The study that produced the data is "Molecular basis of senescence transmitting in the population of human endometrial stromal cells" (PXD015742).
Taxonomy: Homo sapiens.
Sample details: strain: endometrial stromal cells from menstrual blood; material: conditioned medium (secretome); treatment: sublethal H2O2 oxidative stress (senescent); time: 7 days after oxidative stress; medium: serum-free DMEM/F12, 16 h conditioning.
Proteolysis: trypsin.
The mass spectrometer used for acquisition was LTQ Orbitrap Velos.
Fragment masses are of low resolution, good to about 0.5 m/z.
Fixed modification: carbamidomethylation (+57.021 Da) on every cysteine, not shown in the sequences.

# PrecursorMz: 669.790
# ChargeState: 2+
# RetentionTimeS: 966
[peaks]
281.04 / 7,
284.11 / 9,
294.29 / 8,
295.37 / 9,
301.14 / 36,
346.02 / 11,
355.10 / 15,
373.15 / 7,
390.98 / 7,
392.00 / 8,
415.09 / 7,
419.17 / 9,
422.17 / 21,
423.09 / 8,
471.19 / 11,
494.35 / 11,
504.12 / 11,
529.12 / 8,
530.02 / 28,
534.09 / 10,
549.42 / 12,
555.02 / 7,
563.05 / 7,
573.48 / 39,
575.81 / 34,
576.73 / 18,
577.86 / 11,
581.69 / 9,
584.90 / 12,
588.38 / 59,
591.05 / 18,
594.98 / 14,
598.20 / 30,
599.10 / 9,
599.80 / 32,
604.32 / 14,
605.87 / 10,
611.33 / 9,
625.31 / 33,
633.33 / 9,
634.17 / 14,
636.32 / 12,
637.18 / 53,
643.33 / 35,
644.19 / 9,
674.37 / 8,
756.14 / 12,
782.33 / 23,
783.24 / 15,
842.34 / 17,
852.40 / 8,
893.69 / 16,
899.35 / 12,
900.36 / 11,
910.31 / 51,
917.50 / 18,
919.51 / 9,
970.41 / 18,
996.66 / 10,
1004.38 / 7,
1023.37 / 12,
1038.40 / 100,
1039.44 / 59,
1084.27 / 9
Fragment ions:
b2: 301.14
y3: 422.17
y3 isotope: 423.09
y10^2: 588.38
y5-H2O: 604.32
y6: 782.33
y6 isotope: 783.24
b8-H2O: 899.35
y7: 910.31
b8: 917.50
b9: 1004.38
y9: 1038.40
y9 isotope: 1039.44
Call: YHGAQCTVSCR
ID confidence: 99%
Modifications: only the fixed ones
Molecular formula: C53H83N19O18S2
Theoretical neutral mass: 1337.5605 Da
Matched intensity: 36%
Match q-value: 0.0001
Organism: Homo sapiens
Neutral mass: 1337.565 Da
Stretches of unproven order: G3-A4, C6-V8, C10-R11